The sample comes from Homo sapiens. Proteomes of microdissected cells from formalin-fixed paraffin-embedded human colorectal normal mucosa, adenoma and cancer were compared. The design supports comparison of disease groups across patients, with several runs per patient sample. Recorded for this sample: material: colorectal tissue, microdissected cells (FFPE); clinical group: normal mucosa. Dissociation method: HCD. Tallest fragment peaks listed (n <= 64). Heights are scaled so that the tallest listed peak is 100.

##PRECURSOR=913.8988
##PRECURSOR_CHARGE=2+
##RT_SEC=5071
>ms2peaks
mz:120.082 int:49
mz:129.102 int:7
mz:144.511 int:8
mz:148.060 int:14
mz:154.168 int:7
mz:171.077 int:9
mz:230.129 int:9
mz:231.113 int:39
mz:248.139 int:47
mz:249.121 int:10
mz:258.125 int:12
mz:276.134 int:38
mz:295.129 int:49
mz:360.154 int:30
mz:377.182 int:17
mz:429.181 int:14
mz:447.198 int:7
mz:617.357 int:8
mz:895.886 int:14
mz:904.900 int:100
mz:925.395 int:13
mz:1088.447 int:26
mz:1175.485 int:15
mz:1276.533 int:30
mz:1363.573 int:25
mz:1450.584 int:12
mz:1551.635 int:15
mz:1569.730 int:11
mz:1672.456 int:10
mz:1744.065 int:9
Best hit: QFTSSTSYNRGDSTFE
P(correct): 99%
Modifications: none
Elemental formula: C77H111N21O31
Mass error: +4.1 ppm
Intensity explained: 83%
Bonds covered: 9 of 15
Protein's organism: Homo sapiens
Precursor neutral mass: 1825.783 Da
Residues whose order the peaks leave open: Q1-F2, N9-T14
Peak annotations:
148.060 y1+
295.129 y2+
925.395 y8+
1088.447 y9+
1175.485 y10+
1276.533 y11+
1363.573 y12+
1450.584 y13+
1551.635 y14+
276.134 b2+
377.182 b3+
258.125 b2-H2O+
360.154 b3-NH3+
248.139 a2+
904.900 parent-H2O++
231.113 int(FT-H2O)
249.121 int(FT)
120.082 imm F